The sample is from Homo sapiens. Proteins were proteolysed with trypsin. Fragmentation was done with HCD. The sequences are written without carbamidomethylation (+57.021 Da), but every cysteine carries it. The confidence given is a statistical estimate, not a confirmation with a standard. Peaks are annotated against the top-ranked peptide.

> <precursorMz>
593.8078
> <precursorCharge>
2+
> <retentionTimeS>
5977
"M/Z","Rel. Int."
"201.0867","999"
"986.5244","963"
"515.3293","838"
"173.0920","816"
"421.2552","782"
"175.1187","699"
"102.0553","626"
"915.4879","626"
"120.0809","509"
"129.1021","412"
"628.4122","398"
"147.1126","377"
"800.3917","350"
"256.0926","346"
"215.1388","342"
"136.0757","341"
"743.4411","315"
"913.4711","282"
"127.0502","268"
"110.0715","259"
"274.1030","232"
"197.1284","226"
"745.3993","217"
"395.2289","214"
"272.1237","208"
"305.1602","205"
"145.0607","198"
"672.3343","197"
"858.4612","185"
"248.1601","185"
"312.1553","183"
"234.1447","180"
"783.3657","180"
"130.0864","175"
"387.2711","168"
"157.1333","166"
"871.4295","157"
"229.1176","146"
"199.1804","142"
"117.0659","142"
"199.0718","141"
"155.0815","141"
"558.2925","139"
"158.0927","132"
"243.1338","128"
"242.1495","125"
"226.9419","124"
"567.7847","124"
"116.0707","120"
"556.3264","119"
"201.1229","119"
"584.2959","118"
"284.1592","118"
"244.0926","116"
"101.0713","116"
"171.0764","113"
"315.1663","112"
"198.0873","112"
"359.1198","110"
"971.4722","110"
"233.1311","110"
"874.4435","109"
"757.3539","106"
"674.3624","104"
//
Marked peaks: 175.1187: y(1) +R, 387.2711: y(3) +LV, 515.3293: y(5) +GA, 628.4122: y(6) +L, 743.4411: y(7) +N[+0.9840], 858.4612: y(8) +D, 915.4879: y(9) +G, 986.5244: y(10) +A, 558.2925: y(11)^2+ +E, 201.0867: b(2) +AE, 272.1237: b(3) +A, 158.0927: y(1)-NH3, 173.0920: a(2), 242.1495: int. LGA, 244.0926: int. AGD, 359.1198: int. AGDN[+0.9840], 102.0553: Imm-E
Top candidate: AEAGDN[+0.9840]LGALVR
Certainty: confident
Modified residues: deamidation on N6; Chemical formula: C49H83N15O19; Calculated monoisotopic mass: 1185.5990 Da; Matched intensity: 44%